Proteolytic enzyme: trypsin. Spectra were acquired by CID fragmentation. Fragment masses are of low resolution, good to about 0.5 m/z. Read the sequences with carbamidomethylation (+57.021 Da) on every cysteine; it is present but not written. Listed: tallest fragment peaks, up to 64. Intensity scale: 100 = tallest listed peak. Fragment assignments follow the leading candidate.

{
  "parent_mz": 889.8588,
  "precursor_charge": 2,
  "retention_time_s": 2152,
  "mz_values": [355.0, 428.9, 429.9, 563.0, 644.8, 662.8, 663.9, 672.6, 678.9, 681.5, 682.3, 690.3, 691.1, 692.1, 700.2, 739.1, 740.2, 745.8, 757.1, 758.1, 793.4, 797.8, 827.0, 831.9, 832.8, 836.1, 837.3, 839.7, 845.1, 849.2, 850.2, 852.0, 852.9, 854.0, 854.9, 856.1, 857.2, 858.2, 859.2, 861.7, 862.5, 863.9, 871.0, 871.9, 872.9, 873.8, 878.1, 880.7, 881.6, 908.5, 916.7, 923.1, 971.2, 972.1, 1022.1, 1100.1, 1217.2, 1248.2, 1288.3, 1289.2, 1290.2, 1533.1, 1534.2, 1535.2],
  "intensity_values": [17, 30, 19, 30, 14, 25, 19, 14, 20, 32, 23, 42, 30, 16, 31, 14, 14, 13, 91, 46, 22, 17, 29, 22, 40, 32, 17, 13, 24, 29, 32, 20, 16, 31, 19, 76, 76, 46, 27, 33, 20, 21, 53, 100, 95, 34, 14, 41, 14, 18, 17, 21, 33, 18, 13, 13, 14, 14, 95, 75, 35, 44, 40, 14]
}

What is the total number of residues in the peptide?
Peptide length = 16 residues.

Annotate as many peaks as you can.
mz,ion
563.0,y5
700.2,y6
757.1,y7
856.1,y8
428.9,y8++
971.2,y9
1100.1,y10
681.5,y12++
678.9,b6
923.1,b8
1022.1,b9
739.1,y7-H2O
880.7,p-H2O++
758.1,y7 M+1
972.1,y9 M+1

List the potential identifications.
DATEDFEDVGHSDDAR (firm, 99%)

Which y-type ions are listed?
y5, y6, y7, y8, y9, y10 and y12.

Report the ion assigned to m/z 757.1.
Ion y7 is the peak at m/z 757.1: the last 7 residues (GHSDDAR), charge 1+.